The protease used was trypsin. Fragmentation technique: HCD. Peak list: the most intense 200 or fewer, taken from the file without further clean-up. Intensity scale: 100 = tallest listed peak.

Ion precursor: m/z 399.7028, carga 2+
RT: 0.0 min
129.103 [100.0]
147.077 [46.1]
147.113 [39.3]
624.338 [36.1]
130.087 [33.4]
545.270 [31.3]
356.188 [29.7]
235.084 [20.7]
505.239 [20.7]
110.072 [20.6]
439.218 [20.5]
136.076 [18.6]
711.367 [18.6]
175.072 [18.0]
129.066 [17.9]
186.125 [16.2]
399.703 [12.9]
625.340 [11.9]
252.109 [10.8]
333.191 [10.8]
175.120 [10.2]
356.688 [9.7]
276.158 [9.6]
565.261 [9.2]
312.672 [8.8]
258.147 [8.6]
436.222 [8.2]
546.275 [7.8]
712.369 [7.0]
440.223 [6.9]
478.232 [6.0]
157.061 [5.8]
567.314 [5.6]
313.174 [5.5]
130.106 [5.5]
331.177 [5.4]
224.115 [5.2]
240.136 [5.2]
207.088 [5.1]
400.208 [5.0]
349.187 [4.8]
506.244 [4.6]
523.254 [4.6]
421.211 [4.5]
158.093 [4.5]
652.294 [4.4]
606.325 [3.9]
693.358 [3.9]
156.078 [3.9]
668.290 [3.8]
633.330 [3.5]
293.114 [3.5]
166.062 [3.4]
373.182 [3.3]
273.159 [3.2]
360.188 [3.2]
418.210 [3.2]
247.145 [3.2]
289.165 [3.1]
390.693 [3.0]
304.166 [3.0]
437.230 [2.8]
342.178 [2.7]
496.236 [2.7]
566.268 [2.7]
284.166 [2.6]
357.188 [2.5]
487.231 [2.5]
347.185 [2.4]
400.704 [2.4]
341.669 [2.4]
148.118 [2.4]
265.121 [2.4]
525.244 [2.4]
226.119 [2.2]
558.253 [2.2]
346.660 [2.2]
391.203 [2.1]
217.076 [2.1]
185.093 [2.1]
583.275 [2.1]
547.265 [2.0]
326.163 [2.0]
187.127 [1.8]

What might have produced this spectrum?
1) SSGKYEK (0.99)

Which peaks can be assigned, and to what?
ion	m/z
y1-H2O	129.103
a2	147.077
y1	147.113
y5	624.338
y1-NH3	130.087
y6^2+	356.188
b5-H2O	505.239
y3	439.218
immonium Y	136.076
y6	711.367
b2	175.072
int. GK	186.125
precursor^2+	399.703
y5 isotope	625.340
y6^2+ isotope	356.688
y2	276.158
y5^2+	312.672
y2-H2O	258.147
int. SGKY	436.222
y6 isotope	712.369
y3 isotope	440.223
int. GKYE	478.232
b2-H2O	157.061
y4	567.314
y5^2+ isotope	313.174
y1-H2O isotope	130.106
precursor^2+ isotope	400.208
int. GKY	349.187
b5-H2O isotope	506.244
b5	523.254
y3-H2O	421.211
b6	652.294
y5-H2O	606.325
y6-H2O	693.358
int. YE	293.114
int. SGK	273.159
b4	360.188
precursor-H2O^2+	390.693
int. SGKY isotope	437.230
b4-H2O	342.178
y6^2+ 2nd isotope	357.188
y6-H2O^2+	347.185
y1 isotope	148.118
int. YE-CO	265.121
int. GK isotope	187.127